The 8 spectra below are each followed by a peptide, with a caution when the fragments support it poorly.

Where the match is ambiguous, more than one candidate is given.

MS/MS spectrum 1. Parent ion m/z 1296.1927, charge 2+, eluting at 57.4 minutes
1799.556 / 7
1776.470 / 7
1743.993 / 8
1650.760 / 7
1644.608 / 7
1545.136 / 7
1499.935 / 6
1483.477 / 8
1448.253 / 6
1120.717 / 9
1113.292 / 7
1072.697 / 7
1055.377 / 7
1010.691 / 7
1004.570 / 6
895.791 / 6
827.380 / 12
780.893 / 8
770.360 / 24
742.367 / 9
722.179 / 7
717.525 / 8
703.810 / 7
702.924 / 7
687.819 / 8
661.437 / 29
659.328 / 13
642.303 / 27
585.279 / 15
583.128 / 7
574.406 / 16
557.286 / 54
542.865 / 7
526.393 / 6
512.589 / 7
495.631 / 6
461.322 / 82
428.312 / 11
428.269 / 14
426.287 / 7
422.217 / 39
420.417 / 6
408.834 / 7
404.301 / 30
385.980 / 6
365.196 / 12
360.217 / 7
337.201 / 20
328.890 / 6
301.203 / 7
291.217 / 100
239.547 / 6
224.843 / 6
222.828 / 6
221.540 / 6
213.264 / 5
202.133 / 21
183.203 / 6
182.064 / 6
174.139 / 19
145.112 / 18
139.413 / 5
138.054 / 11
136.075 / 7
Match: [iTRAQ4plex]-GYGYGQGAGTLSTDK[iTRAQ4plex]GESLGIK[iTRAQ4plex]
How sure: 0.99
Ion assignments:
1799.556 / 7 <n/a>
1776.470 / 7 <n/a>
1743.993 / 8 <n/a>
1650.760 / 7 <n/a>
1644.608 / 7 <n/a>
1545.136 / 7 <n/a>
1499.935 / 6 <n/a>
1483.477 / 8 <n/a>
1448.253 / 6 <n/a>
1120.717 / 9 <n/a>
1113.292 / 7 <n/a>
1072.697 / 7 <n/a>
1055.377 / 7 <n/a>
1010.691 / 7 <n/a>
1004.570 / 6 <n/a>
895.791 / 6 <n/a>
827.380 / 12 <b7>
780.893 / 8 <n/a>
770.360 / 24 <b6>
742.367 / 9 <a6>
722.179 / 7 <n/a>
717.525 / 8 <n/a>
703.810 / 7 <n/a>
702.924 / 7 <n/a>
687.819 / 8 <n/a>
661.437 / 29 <y5>
659.328 / 13 <n/a>
642.303 / 27 <b5>
585.279 / 15 <b4>
583.128 / 7 <n/a>
574.406 / 16 <y4>
557.286 / 54 <a4>
542.865 / 7 <n/a>
526.393 / 6 <n/a>
512.589 / 7 <n/a>
495.631 / 6 <n/a>
461.322 / 82 <y3>
428.312 / 11 <n/a>
428.269 / 14 <n/a>
426.287 / 7 <n/a>
422.217 / 39 <b3>
420.417 / 6 <n/a>
408.834 / 7 <n/a>
404.301 / 30 <y2>
385.980 / 6 <n/a>
365.196 / 12 <b2>
360.217 / 7 <n/a>
337.201 / 20 <a2>
328.890 / 6 <n/a>
301.203 / 7 <n/a>
291.217 / 100 <y1>
239.547 / 6 <n/a>
224.843 / 6 <n/a>
222.828 / 6 <n/a>
221.540 / 6 <n/a>
213.264 / 5 <n/a>
202.133 / 21 <b1>
183.203 / 6 <n/a>
182.064 / 6 <n/a>
174.139 / 19 <a1>
145.112 / 18 <n/a>
139.413 / 5 <n/a>
138.054 / 11 <n/a>
136.075 / 7 <immonium Y>

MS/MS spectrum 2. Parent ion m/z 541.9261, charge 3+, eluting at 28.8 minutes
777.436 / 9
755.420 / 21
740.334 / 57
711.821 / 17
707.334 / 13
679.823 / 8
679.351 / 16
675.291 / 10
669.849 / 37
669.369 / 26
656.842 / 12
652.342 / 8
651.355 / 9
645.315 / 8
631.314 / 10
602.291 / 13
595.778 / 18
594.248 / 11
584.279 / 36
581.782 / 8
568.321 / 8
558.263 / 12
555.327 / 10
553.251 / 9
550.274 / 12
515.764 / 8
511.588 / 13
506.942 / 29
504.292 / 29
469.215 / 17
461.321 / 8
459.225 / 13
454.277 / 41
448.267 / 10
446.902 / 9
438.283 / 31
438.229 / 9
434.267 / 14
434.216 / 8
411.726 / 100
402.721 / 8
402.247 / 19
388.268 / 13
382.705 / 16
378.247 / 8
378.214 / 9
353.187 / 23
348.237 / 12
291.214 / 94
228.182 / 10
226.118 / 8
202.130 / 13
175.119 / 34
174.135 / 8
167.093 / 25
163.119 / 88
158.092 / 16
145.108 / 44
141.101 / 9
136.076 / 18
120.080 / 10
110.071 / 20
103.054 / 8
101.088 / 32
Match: [iTRAQ4plex]-GSC[Carbamidomethyl]SRPQLC[Carbamidomethyl]VC[Carbamidomethyl]R
How sure: 0.90
Ion assignments:
777.436 / 9 <n/a>
755.420 / 21 <n/a>
740.334 / 57 <n/a>
711.821 / 17 <y11++>
707.334 / 13 <y5>
679.823 / 8 <n/a>
679.351 / 16 <n/a>
675.291 / 10 <b5-NH3>
669.849 / 37 <n/a>
669.369 / 26 <n/a>
656.842 / 12 <n/a>
652.342 / 8 <n/a>
651.355 / 9 <n/a>
645.315 / 8 <b10++>
631.314 / 10 <n/a>
602.291 / 13 <n/a>
595.778 / 18 <b9++>
594.248 / 11 <y4>
584.279 / 36 <n/a>
581.782 / 8 <n/a>
568.321 / 8 <n/a>
558.263 / 12 <n/a>
555.327 / 10 <n/a>
553.251 / 9 <n/a>
550.274 / 12 <n/a>
515.764 / 8 <b8++>
511.588 / 13 <n/a>
506.942 / 29 <n/a>
504.292 / 29 <n/a>
469.215 / 17 <n/a>
461.321 / 8 <n/a>
459.225 / 13 <b7++>
454.277 / 41 <n/a>
448.267 / 10 <n/a>
446.902 / 9 <n/a>
438.283 / 31 <n/a>
438.229 / 9 <n/a>
434.267 / 14 <n/a>
434.216 / 8 <y3>
411.726 / 100 <n/a>
402.721 / 8 <n/a>
402.247 / 19 <n/a>
388.268 / 13 <n/a>
382.705 / 16 <n/a>
378.247 / 8 <n/a>
378.214 / 9 <n/a>
353.187 / 23 <n/a>
348.237 / 12 <n/a>
291.214 / 94 <n/a>
228.182 / 10 <n/a>
226.118 / 8 <n/a>
202.130 / 13 <b1>
175.119 / 34 <y1>
174.135 / 8 <a1>
167.093 / 25 <n/a>
163.119 / 88 <n/a>
158.092 / 16 <y1-NH3>
145.108 / 44 <cleaved tag>
141.101 / 9 <n/a>
136.076 / 18 <n/a>
120.080 / 10 <n/a>
110.071 / 20 <n/a>
103.054 / 8 <n/a>
101.088 / 32 <n/a>

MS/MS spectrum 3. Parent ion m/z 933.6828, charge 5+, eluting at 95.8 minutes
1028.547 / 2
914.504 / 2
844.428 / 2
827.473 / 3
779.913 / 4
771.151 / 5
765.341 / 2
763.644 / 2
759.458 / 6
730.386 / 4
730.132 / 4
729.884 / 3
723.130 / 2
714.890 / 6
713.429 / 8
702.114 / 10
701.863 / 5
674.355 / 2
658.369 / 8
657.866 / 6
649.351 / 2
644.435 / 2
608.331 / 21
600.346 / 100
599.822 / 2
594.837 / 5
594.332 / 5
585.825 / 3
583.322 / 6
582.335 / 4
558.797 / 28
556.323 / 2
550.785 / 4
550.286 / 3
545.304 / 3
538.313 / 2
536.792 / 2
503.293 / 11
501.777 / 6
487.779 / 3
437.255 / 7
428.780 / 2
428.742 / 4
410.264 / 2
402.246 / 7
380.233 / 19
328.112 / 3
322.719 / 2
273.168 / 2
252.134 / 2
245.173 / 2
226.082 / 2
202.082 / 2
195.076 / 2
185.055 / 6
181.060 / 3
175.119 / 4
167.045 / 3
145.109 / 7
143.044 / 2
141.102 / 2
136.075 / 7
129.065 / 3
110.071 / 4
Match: [iTRAQ4plex]-QVK[iTRAQ4plex]DNENVVNEYSSELEK[iTRAQ4plex]HQLYIDETVNSNIPTNLR
How sure: 0.90
Ion assignments:
1028.547 / 2 <y9>
914.504 / 2 <y8>
844.428 / 2 <n/a>
827.473 / 3 <y7>
779.913 / 4 <n/a>
771.151 / 5 <n/a>
765.341 / 2 <n/a>
763.644 / 2 <n/a>
759.458 / 6 <b4>
730.386 / 4 <n/a>
730.132 / 4 <n/a>
729.884 / 3 <n/a>
723.130 / 2 <n/a>
714.890 / 6 <b10++>
713.429 / 8 <y6>
702.114 / 10 <n/a>
701.863 / 5 <n/a>
674.355 / 2 <n/a>
658.369 / 8 <b9++ iso1>
657.866 / 6 <b9++>
649.351 / 2 <b9-NH3++>
644.435 / 2 <b3>
608.331 / 21 <b8++>
600.346 / 100 <y5>
599.822 / 2 <b8-NH3++>
594.837 / 5 <n/a>
594.332 / 5 <n/a>
585.825 / 3 <n/a>
583.322 / 6 <y5-NH3>
582.335 / 4 <y5-H2O>
558.797 / 28 <b7++>
556.323 / 2 <n/a>
550.785 / 4 <b7-NH3++ iso1>
550.286 / 3 <b7-NH3++>
545.304 / 3 <n/a>
538.313 / 2 <n/a>
536.792 / 2 <n/a>
503.293 / 11 <y4>
501.777 / 6 <b6++>
487.779 / 3 <n/a>
437.255 / 7 <b5++>
428.780 / 2 <n/a>
428.742 / 4 <b5-NH3++>
410.264 / 2 <internal-K[iTRAQ4plex]H>
402.246 / 7 <y3>
380.233 / 19 <b4++>
328.112 / 3 <n/a>
322.719 / 2 <b3++>
273.168 / 2 <b1>
252.134 / 2 <n/a>
245.173 / 2 <a1>
226.082 / 2 <n/a>
202.082 / 2 <internal-NS>
195.076 / 2 <n/a>
185.055 / 6 <n/a>
181.060 / 3 <n/a>
175.119 / 4 <y1>
167.045 / 3 <n/a>
145.109 / 7 <cleaved tag>
143.044 / 2 <n/a>
141.102 / 2 <n/a>
136.075 / 7 <immonium Y>
129.065 / 3 <n/a>
110.071 / 4 <immonium H>

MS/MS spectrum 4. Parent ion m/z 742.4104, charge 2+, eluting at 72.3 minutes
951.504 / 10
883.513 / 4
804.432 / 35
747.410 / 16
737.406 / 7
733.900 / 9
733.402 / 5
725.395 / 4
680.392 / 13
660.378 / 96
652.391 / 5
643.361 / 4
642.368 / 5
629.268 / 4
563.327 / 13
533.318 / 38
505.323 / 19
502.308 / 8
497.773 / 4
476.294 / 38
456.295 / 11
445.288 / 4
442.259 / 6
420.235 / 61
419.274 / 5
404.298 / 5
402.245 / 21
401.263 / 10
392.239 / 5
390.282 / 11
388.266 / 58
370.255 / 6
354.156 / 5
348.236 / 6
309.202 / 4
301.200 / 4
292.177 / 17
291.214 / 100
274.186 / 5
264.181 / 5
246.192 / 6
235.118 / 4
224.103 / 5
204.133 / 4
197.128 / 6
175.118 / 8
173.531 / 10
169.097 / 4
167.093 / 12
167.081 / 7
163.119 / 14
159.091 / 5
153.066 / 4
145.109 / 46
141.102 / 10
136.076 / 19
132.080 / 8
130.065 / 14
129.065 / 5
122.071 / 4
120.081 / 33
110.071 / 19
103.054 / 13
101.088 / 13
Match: [iTRAQ4plex]-FQLFGSPSGQK[iTRAQ4plex]
How sure: 0.99
Ion assignments:
951.504 / 10 <y8>
883.513 / 4 <n/a>
804.432 / 35 <y7>
747.410 / 16 <y6>
737.406 / 7 <b5>
733.900 / 9 <parent-NH3++>
733.402 / 5 <parent-H2O++>
725.395 / 4 <n/a>
680.392 / 13 <b4>
660.378 / 96 <y5>
652.391 / 5 <a4>
643.361 / 4 <n/a>
642.368 / 5 <y5-H2O>
629.268 / 4 <n/a>
563.327 / 13 <y4>
533.318 / 38 <b3>
505.323 / 19 <a3>
502.308 / 8 <n/a>
497.773 / 4 <n/a>
476.294 / 38 <y3>
456.295 / 11 <n/a>
445.288 / 4 <n/a>
442.259 / 6 <n/a>
420.235 / 61 <b2>
419.274 / 5 <y2>
404.298 / 5 <n/a>
402.245 / 21 <y2-NH3>
401.263 / 10 <y2-H2O>
392.239 / 5 <a2>
390.282 / 11 <n/a>
388.266 / 58 <n/a>
370.255 / 6 <n/a>
354.156 / 5 <n/a>
348.236 / 6 <n/a>
309.202 / 4 <n/a>
301.200 / 4 <n/a>
292.177 / 17 <b1>
291.214 / 100 <y1>
274.186 / 5 <y1-NH3>
264.181 / 5 <a1>
246.192 / 6 <n/a>
235.118 / 4 <n/a>
224.103 / 5 <n/a>
204.133 / 4 <n/a>
197.128 / 6 <n/a>
175.118 / 8 <n/a>
173.531 / 10 <n/a>
169.097 / 4 <n/a>
167.093 / 12 <n/a>
167.081 / 7 <n/a>
163.119 / 14 <n/a>
159.091 / 5 <n/a>
153.066 / 4 <n/a>
145.109 / 46 <cleaved tag>
141.102 / 10 <n/a>
136.076 / 19 <n/a>
132.080 / 8 <n/a>
130.065 / 14 <n/a>
129.065 / 5 <n/a>
122.071 / 4 <n/a>
120.081 / 33 <immonium F>
110.071 / 19 <n/a>
103.054 / 13 <n/a>
101.088 / 13 <n/a>

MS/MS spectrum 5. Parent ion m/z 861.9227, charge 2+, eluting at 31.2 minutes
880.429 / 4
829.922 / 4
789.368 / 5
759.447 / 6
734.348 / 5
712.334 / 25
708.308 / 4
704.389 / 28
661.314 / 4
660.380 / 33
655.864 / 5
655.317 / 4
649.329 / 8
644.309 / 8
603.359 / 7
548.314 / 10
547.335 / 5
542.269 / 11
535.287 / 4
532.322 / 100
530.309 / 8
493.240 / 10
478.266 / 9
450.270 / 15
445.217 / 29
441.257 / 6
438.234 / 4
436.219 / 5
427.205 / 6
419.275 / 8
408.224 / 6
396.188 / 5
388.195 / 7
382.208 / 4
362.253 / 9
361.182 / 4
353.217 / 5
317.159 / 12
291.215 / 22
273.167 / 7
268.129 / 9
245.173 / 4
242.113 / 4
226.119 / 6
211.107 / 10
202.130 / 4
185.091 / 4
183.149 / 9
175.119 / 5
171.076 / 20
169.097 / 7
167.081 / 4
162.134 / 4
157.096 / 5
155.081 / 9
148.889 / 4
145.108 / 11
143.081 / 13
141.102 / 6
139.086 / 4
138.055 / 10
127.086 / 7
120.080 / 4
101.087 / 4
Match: [iTRAQ4plex]-QVC[Carbamidomethyl]EQLISGQM[Oxidation]NR
How sure: 0.90
Ion assignments:
880.429 / 4 <n/a>
829.922 / 4 <parent-CH4SO++>
789.368 / 5 <b5>
759.447 / 6 <n/a>
734.348 / 5 <n/a>
712.334 / 25 <n/a>
708.308 / 4 <y6>
704.389 / 28 <n/a>
661.314 / 4 <b4>
660.380 / 33 <n/a>
655.864 / 5 <n/a>
655.317 / 4 <n/a>
649.329 / 8 <n/a>
644.309 / 8 <y6-CH4SO>
603.359 / 7 <n/a>
548.314 / 10 <n/a>
547.335 / 5 <n/a>
542.269 / 11 <n/a>
535.287 / 4 <n/a>
532.322 / 100 <n/a>
530.309 / 8 <n/a>
493.240 / 10 <n/a>
478.266 / 9 <n/a>
450.270 / 15 <n/a>
445.217 / 29 <n/a>
441.257 / 6 <n/a>
438.234 / 4 <n/a>
436.219 / 5 <n/a>
427.205 / 6 <n/a>
419.275 / 8 <n/a>
408.224 / 6 <n/a>
396.188 / 5 <n/a>
388.195 / 7 <n/a>
382.208 / 4 <n/a>
362.253 / 9 <n/a>
361.182 / 4 <n/a>
353.217 / 5 <n/a>
317.159 / 12 <n/a>
291.215 / 22 <n/a>
273.167 / 7 <b1>
268.129 / 9 <n/a>
245.173 / 4 <a1>
242.113 / 4 <n/a>
226.119 / 6 <n/a>
211.107 / 10 <n/a>
202.130 / 4 <n/a>
185.091 / 4 <n/a>
183.149 / 9 <n/a>
175.119 / 5 <y1>
171.076 / 20 <n/a>
169.097 / 7 <n/a>
167.081 / 4 <n/a>
162.134 / 4 <n/a>
157.096 / 5 <n/a>
155.081 / 9 <n/a>
148.889 / 4 <n/a>
145.108 / 11 <cleaved tag>
143.081 / 13 <n/a>
141.102 / 6 <n/a>
139.086 / 4 <n/a>
138.055 / 10 <n/a>
127.086 / 7 <n/a>
120.080 / 4 <n/a>
101.087 / 4 <n/a>

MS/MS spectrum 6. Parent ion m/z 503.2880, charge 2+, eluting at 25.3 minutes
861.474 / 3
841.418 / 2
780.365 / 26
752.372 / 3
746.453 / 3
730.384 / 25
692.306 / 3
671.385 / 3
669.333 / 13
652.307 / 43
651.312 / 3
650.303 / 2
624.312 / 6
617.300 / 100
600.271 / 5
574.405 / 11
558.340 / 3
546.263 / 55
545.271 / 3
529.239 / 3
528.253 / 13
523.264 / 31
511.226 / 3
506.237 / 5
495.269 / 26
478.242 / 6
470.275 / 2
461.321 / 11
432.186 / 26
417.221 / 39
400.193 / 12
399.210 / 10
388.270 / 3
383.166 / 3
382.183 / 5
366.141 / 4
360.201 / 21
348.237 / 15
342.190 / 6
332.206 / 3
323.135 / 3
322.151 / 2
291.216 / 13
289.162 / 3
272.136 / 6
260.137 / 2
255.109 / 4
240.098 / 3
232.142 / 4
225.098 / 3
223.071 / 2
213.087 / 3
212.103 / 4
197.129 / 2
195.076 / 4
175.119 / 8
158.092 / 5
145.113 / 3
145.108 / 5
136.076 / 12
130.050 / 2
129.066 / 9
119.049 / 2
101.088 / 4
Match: [iTRAQ4plex]-DGDILGK[iTRAQ4plex]
How sure: 0.90
Ion assignments:
861.474 / 3 <n/a>
841.418 / 2 <n/a>
780.365 / 26 <n/a>
752.372 / 3 <n/a>
746.453 / 3 <y6>
730.384 / 25 <n/a>
692.306 / 3 <n/a>
671.385 / 3 <n/a>
669.333 / 13 <n/a>
652.307 / 43 <n/a>
651.312 / 3 <n/a>
650.303 / 2 <n/a>
624.312 / 6 <n/a>
617.300 / 100 <n/a>
600.271 / 5 <n/a>
574.405 / 11 <y4>
558.340 / 3 <n/a>
546.263 / 55 <n/a>
545.271 / 3 <b4>
529.239 / 3 <n/a>
528.253 / 13 <n/a>
523.264 / 31 <n/a>
511.226 / 3 <n/a>
506.237 / 5 <n/a>
495.269 / 26 <n/a>
478.242 / 6 <n/a>
470.275 / 2 <n/a>
461.321 / 11 <y3>
432.186 / 26 <b3>
417.221 / 39 <n/a>
400.193 / 12 <n/a>
399.210 / 10 <n/a>
388.270 / 3 <n/a>
383.166 / 3 <n/a>
382.183 / 5 <n/a>
366.141 / 4 <n/a>
360.201 / 21 <n/a>
348.237 / 15 <y2>
342.190 / 6 <n/a>
332.206 / 3 <n/a>
323.135 / 3 <n/a>
322.151 / 2 <n/a>
291.216 / 13 <y1>
289.162 / 3 <a2>
272.136 / 6 <n/a>
260.137 / 2 <b1>
255.109 / 4 <n/a>
240.098 / 3 <n/a>
232.142 / 4 <a1>
225.098 / 3 <n/a>
223.071 / 2 <n/a>
213.087 / 3 <n/a>
212.103 / 4 <n/a>
197.129 / 2 <n/a>
195.076 / 4 <n/a>
175.119 / 8 <n/a>
158.092 / 5 <n/a>
145.113 / 3 <n/a>
145.108 / 5 <cleaved tag>
136.076 / 12 <n/a>
130.050 / 2 <n/a>
129.066 / 9 <n/a>
119.049 / 2 <n/a>
101.088 / 4 <n/a>

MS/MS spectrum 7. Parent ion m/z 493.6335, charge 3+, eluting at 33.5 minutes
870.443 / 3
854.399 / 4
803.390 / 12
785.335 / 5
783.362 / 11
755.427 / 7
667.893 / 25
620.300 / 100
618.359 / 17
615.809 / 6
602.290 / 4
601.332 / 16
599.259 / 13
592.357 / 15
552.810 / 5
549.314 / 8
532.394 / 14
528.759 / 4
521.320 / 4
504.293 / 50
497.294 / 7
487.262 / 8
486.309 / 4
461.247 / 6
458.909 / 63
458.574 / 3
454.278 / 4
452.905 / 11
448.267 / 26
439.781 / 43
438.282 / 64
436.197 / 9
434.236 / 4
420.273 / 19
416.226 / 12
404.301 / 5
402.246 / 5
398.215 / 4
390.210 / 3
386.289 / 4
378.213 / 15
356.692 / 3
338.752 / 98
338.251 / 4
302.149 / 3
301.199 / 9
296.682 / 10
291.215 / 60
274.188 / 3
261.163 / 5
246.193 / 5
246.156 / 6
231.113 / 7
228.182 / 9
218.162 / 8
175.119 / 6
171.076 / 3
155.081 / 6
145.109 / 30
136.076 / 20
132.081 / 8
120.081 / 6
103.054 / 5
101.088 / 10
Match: [iTRAQ4plex]-VLEDSDLK[iTRAQ4plex]K[iTRAQ4plex]
How sure: 0.95
Ion assignments:
870.443 / 3 <n/a>
854.399 / 4 <n/a>
803.390 / 12 <b6>
785.335 / 5 <n/a>
783.362 / 11 <n/a>
755.427 / 7 <n/a>
667.893 / 25 <n/a>
620.300 / 100 <n/a>
618.359 / 17 <y8++>
615.809 / 6 <n/a>
602.290 / 4 <n/a>
601.332 / 16 <b4>
599.259 / 13 <n/a>
592.357 / 15 <n/a>
552.810 / 5 <y7-H2O++>
549.314 / 8 <n/a>
532.394 / 14 <n/a>
528.759 / 4 <n/a>
521.320 / 4 <n/a>
504.293 / 50 <n/a>
497.294 / 7 <y6++>
487.262 / 8 <n/a>
486.309 / 4 <b3>
461.247 / 6 <n/a>
458.909 / 63 <n/a>
458.574 / 3 <n/a>
454.278 / 4 <n/a>
452.905 / 11 <n/a>
448.267 / 26 <n/a>
439.781 / 43 <y5++>
438.282 / 64 <n/a>
436.197 / 9 <n/a>
434.236 / 4 <n/a>
420.273 / 19 <n/a>
416.226 / 12 <n/a>
404.301 / 5 <n/a>
402.246 / 5 <n/a>
398.215 / 4 <n/a>
390.210 / 3 <n/a>
386.289 / 4 <n/a>
378.213 / 15 <n/a>
356.692 / 3 <n/a>
338.752 / 98 <y3++>
338.251 / 4 <n/a>
302.149 / 3 <n/a>
301.199 / 9 <n/a>
296.682 / 10 <n/a>
291.215 / 60 <y1>
274.188 / 3 <y1-NH3>
261.163 / 5 <n/a>
246.193 / 5 <n/a>
246.156 / 6 <n/a>
231.113 / 7 <n/a>
228.182 / 9 <n/a>
218.162 / 8 <n/a>
175.119 / 6 <n/a>
171.076 / 3 <n/a>
155.081 / 6 <n/a>
145.109 / 30 <cleaved tag>
136.076 / 20 <n/a>
132.081 / 8 <n/a>
120.081 / 6 <n/a>
103.054 / 5 <n/a>
101.088 / 10 <n/a>

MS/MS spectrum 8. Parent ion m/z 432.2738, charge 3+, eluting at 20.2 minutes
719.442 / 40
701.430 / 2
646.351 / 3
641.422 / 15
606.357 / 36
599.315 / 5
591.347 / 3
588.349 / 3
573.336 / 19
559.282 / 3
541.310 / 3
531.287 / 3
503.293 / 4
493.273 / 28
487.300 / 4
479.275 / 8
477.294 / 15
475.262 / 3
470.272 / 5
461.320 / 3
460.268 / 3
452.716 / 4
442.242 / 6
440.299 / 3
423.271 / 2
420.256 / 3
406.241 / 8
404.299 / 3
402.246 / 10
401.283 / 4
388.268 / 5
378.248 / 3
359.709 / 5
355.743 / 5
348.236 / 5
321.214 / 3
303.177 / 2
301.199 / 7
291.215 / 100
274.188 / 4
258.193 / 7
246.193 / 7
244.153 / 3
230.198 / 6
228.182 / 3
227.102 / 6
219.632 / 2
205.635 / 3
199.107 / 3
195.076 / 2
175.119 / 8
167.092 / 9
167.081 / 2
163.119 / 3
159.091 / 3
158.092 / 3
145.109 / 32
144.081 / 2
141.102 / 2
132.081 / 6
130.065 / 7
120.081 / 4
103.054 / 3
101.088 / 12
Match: [iTRAQ4plex]-APEVLPK[iTRAQ4plex]PR
How sure: 0.65
Ion assignments:
719.442 / 40 <n/a>
701.430 / 2 <n/a>
646.351 / 3 <n/a>
641.422 / 15 <y4>
606.357 / 36 <n/a>
599.315 / 5 <n/a>
591.347 / 3 <n/a>
588.349 / 3 <n/a>
573.336 / 19 <n/a>
559.282 / 3 <n/a>
541.310 / 3 <b4>
531.287 / 3 <n/a>
503.293 / 4 <n/a>
493.273 / 28 <n/a>
487.300 / 4 <n/a>
479.275 / 8 <n/a>
477.294 / 15 <n/a>
475.262 / 3 <n/a>
470.272 / 5 <n/a>
461.320 / 3 <n/a>
460.268 / 3 <n/a>
452.716 / 4 <n/a>
442.242 / 6 <b3>
440.299 / 3 <n/a>
423.271 / 2 <n/a>
420.256 / 3 <n/a>
406.241 / 8 <n/a>
404.299 / 3 <n/a>
402.246 / 10 <n/a>
401.283 / 4 <n/a>
388.268 / 5 <n/a>
378.248 / 3 <n/a>
359.709 / 5 <n/a>
355.743 / 5 <n/a>
348.236 / 5 <n/a>
321.214 / 3 <y4++>
303.177 / 2 <n/a>
301.199 / 7 <n/a>
291.215 / 100 <n/a>
274.188 / 4 <n/a>
258.193 / 7 <n/a>
246.193 / 7 <n/a>
244.153 / 3 <n/a>
230.198 / 6 <n/a>
228.182 / 3 <n/a>
227.102 / 6 <n/a>
219.632 / 2 <n/a>
205.635 / 3 <n/a>
199.107 / 3 <n/a>
195.076 / 2 <n/a>
175.119 / 8 <y1>
167.092 / 9 <n/a>
167.081 / 2 <n/a>
163.119 / 3 <n/a>
159.091 / 3 <n/a>
158.092 / 3 <y1-NH3>
145.109 / 32 <cleaved tag>
144.081 / 2 <n/a>
141.102 / 2 <n/a>
132.081 / 6 <n/a>
130.065 / 7 <n/a>
120.081 / 4 <n/a>
103.054 / 3 <n/a>
101.088 / 12 <n/a>

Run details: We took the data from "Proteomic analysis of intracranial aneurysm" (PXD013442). The sample analysed here came from Homo sapiens. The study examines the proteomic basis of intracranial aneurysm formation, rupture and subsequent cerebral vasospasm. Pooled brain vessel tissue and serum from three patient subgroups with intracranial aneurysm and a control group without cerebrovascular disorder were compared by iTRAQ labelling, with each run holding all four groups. Digestion enzyme: trypsin. The instrument was LTQ Orbitrap, and the fragmentation method was HCD.